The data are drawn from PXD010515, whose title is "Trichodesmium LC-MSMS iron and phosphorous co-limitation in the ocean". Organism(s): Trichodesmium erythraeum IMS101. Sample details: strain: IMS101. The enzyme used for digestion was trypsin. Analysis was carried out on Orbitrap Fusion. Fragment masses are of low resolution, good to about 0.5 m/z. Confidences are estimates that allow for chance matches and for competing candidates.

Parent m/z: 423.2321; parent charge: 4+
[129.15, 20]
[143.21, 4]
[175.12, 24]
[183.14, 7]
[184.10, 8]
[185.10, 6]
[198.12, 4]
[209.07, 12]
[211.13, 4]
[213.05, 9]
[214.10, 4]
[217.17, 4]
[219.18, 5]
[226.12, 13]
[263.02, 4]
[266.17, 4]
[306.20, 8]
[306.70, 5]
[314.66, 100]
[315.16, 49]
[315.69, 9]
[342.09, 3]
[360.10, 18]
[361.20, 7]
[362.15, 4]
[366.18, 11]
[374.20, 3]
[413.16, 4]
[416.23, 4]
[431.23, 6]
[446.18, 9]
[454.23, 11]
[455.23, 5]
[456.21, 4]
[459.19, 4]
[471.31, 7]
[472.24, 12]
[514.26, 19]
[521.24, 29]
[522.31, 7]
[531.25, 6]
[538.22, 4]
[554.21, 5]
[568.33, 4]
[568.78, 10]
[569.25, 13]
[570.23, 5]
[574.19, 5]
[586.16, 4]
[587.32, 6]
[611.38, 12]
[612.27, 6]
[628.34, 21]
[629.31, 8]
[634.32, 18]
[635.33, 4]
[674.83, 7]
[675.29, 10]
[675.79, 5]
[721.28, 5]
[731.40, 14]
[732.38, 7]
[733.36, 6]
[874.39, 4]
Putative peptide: VNKPDFVFDPSIRR
Chance of being right: 99%
Elemental formula: C77H120N22O21; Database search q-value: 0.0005; Protein match: 3-dehydroquinate synthase (Tery_2977, Q110D9); Organism: Trichodesmium erythraeum; Observed mass: 1688.899 Da; Residues whose order the peaks leave open: V1-K3, P4-D5, F6-V7, F8-D9, P10-R13
Peak annotations:
175.12  y1
314.66  y5(2+)
342.09  b3
446.18  y7(2+)
514.26  y4-17
554.21  b5
569.25  y9(2+)
611.38  y5-17
612.27  y5-17 13C
628.34  y5
629.31  y5 13C
675.29  y11(2+)